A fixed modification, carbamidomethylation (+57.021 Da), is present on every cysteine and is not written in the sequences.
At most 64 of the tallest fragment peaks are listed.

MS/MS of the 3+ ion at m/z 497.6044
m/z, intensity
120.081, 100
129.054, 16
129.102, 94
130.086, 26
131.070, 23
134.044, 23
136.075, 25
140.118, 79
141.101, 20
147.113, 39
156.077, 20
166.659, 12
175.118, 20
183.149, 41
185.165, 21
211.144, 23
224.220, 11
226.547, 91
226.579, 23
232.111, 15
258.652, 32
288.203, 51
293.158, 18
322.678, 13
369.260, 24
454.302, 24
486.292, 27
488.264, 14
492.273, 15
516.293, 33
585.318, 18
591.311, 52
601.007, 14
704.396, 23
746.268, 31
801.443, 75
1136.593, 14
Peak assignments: 120.081 (b2-17^2+), 175.118 (y1), 258.652 (b4^2+), 288.203 (y2), 293.158 (b5-18^2+), 369.260 (b3), 488.264 (y9^2+), 516.293 (b4), 585.318 (b5-18), 591.311 (y5), 704.396 (y6), 801.443 (y7)
Hits:
1) RVIM[Oxidation]SSPLSTDLR [0.99]
Formula: C62H111N19O21S; Precursor error: -0.6 ppm; Explained intensity: 38%; Bond coverage: 7 of 12; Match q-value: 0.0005; Protein's organism: Arabidopsis thaliana; Neutral mass: 1489.791 Da

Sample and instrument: The analysed material came from Arabidopsis thaliana. Cleaved with trypsin. Instrument used: Orbitrap Exploris 480. Fragmentation used: HCD.